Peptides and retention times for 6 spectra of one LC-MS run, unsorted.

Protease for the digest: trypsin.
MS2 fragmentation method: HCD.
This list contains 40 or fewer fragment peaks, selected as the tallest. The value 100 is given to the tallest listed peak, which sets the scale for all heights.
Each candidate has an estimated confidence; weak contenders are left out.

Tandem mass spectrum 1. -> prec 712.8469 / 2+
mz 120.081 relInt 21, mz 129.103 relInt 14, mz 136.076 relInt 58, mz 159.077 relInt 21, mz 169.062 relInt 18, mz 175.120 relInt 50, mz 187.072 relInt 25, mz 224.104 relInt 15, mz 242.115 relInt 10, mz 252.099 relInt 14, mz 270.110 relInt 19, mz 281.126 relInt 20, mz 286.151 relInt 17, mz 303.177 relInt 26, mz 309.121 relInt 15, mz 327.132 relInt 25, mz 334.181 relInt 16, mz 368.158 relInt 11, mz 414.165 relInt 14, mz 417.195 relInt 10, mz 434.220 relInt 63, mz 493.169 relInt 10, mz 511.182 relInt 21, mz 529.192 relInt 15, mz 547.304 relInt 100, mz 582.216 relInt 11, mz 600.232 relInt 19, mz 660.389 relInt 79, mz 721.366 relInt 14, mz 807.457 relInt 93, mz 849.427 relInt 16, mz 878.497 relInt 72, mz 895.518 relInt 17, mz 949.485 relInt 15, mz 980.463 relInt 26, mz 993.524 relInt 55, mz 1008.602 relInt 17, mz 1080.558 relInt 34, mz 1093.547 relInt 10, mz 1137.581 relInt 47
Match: EGTGSDAFILMQR (prob. 99%)
Explained peaks: 120.081 is immonium F, 159.077 is a2, 169.062 is b2-H2O, 175.120 is y1, 187.072 is b2, 270.110 is b3-H2O, 286.151 is y2-NH3, 303.177 is y2, 327.132 is b4-H2O, 414.165 is b5-H2O, 417.195 is y3-NH3, 434.220 is y3, 529.192 is b6-H2O, 547.304 is y4, 600.232 is b7-H2O, 660.389 is y5, 807.457 is y6, 878.497 is y7, 993.524 is y8, 1080.558 is y9, 1137.581 is y10
tR = 49.2 min

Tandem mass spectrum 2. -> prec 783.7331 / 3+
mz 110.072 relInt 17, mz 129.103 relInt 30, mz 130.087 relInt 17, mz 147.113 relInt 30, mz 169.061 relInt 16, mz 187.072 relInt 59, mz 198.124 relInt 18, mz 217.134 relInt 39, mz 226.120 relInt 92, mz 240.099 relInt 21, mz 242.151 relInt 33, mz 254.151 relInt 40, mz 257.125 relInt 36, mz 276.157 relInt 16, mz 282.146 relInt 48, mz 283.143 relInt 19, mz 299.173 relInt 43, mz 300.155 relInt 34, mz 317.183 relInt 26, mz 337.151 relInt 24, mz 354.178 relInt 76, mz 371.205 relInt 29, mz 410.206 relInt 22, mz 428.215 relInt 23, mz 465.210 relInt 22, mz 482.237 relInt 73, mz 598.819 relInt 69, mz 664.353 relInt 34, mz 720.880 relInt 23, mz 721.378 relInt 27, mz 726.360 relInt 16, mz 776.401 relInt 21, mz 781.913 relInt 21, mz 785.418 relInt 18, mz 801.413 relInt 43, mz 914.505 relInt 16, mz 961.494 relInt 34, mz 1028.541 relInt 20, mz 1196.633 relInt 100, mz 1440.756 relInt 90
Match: EGLQPQQQPFPANLHTSTVEK (prob. 99%)
Explained peaks: 110.072 is immonium H, 129.103 is y1-H2O, 130.087 is y1-NH3, 147.113 is y1, 169.061 is b2-H2O, 187.072 is b2, 198.124 is internal QP-CO, 226.120 is internal QP, 242.151 is internal LQ, 257.125 is internal QQ, 276.157 is y2, 282.146 is b3-H2O, 283.143 is internal PAN, 299.173 is internal GLQ, 300.155 is b3, 354.178 is internal QPQ, 410.206 is b4-H2O, 428.215 is b4, 482.237 is internal QPQQ, 598.819 is y11++, 664.353 is y6, 720.880 is y13++, 721.378 is y13++ M+1, 726.360 is internal PQQQPF, 776.401 is y14-NH3++, 801.413 is y7, 914.505 is y8, 961.494 is y17++, 1028.541 is y9, 1196.633 is y11, 1440.756 is y13
tR = 36.5 min

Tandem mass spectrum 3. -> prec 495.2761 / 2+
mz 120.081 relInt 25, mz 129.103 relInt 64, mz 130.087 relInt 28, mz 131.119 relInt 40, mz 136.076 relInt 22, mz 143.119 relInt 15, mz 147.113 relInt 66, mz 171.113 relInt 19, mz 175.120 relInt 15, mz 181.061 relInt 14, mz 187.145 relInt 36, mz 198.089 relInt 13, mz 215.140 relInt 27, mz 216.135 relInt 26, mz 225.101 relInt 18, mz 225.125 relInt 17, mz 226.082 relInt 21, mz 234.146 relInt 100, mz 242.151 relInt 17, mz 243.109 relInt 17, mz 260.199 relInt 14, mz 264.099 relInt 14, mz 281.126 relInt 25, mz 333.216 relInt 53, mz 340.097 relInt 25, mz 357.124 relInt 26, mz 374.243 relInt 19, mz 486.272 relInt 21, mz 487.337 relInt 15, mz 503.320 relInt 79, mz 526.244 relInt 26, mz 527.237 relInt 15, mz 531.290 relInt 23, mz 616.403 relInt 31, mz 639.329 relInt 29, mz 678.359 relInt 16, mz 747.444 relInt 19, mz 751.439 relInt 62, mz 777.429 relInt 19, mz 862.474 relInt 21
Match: QNMLGIVSK (prob. 99%)
Explained peaks: 129.103 is y1-H2O, 130.087 is y1-NH3, 143.119 is internal LG-CO, 147.113 is y1, 171.113 is internal LG, 215.140 is y4-NH3++, 216.135 is y2-H2O, 225.101 is b2-H2O, 226.082 is b2-NH3, 234.146 is y2, 243.109 is b2, 333.216 is y3, 357.124 is b3-NH3, 486.272 is prec-H2O++, 503.320 is y5, 526.244 is b5-H2O, 527.237 is b5-NH3, 616.403 is y6, 639.329 is b6-H2O, 747.444 is y7
tR = 33.3 min

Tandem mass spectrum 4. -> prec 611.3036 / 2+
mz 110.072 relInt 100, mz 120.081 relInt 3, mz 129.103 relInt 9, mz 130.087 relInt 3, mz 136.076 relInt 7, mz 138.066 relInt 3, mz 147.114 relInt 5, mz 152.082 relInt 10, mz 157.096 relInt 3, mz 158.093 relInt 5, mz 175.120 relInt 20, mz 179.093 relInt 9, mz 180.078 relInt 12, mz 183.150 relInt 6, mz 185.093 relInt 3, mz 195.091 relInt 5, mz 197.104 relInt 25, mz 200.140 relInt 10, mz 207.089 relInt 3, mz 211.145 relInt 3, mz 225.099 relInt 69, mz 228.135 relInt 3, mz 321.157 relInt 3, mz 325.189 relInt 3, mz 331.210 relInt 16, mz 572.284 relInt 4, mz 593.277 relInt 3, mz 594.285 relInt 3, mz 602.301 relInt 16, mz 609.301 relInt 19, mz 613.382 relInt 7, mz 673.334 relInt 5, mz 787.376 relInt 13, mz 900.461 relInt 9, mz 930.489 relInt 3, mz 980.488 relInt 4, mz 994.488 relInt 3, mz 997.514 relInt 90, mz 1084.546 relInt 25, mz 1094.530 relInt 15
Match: HSPLNTAYYR (prob. 99%)
Explained peaks: 110.072 is immonium H, 136.076 is immonium Y, 157.096 is internal SP-CO, 158.093 is y1-NH3, 175.120 is y1, 183.150 is internal PL-CO, 185.093 is internal SP, 197.104 is a2, 200.140 is internal LN-CO, 207.089 is b2-H2O, 211.145 is internal PL, 225.099 is b2, 228.135 is internal LN, 321.157 is y2-NH3, 325.189 is internal PLN, 572.284 is y4, 602.301 is prec-H2O++, 673.334 is y5, 787.376 is y6, 900.461 is y7, 980.488 is y8-NH3, 997.514 is y8, 1084.546 is y9
tR = 18.3 min

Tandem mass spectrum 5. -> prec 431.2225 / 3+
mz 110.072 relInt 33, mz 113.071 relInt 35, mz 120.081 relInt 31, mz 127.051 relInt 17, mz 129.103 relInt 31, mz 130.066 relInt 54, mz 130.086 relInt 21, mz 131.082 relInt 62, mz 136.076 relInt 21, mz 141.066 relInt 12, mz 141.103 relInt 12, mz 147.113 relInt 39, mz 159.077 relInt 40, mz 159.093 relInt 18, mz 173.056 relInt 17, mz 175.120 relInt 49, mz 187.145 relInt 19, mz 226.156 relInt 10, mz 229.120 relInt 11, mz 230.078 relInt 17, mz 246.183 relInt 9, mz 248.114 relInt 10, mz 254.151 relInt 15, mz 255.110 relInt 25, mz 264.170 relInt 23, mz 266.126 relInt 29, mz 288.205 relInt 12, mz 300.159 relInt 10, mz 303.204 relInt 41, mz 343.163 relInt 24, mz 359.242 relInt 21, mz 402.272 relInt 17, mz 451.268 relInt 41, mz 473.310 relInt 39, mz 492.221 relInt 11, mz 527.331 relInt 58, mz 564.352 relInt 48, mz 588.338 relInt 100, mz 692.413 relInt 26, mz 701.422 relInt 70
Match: GAHPEWSPAAIR (prob. 99%)
Explained peaks: 110.072 is immonium H, 159.093 is immonium W, 175.120 is y1, 248.114 is b3-H2O, 264.170 is y5++, 266.126 is b3, 288.205 is y2, 359.242 is y3, 492.221 is b5, 527.331 is y5
tR = 25.2 min

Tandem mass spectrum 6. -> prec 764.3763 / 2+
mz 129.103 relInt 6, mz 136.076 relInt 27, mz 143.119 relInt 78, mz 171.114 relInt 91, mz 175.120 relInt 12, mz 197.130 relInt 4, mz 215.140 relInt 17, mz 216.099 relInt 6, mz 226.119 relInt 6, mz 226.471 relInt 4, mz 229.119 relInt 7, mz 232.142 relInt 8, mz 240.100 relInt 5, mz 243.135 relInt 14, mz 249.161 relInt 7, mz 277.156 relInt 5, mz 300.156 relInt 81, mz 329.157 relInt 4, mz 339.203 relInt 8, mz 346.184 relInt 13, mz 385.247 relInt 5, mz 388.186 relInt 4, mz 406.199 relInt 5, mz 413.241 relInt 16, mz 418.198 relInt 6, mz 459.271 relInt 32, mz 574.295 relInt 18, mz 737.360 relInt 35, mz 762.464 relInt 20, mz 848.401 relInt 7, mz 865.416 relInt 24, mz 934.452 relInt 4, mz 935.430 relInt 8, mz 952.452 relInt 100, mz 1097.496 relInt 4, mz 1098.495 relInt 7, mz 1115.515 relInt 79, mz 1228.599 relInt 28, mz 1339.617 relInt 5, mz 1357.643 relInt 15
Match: AVELYSQYDLNGR (prob. 99%)
Explained peaks: 136.076 is immonium Y, 143.119 is a2, 171.114 is b2, 175.120 is y1, 215.140 is internal EL-CO, 216.099 is internal SQ, 229.119 is internal VE, 232.142 is y2, 243.135 is internal EL, 249.161 is internal LY-CO, 277.156 is internal LY, 300.156 is b3, 329.157 is y3-NH3, 346.184 is y3, 385.247 is a4, 388.186 is internal ELY-H2O, 406.199 is internal ELY, 413.241 is b4, 459.271 is y4, 574.295 is y5, 737.360 is y6, 865.416 is y7, 935.430 is y8-NH3, 952.452 is y8, 1097.496 is y9-H2O, 1098.495 is y9-NH3, 1115.515 is y9, 1228.599 is y10, 1357.643 is y11
tR = 41.6 min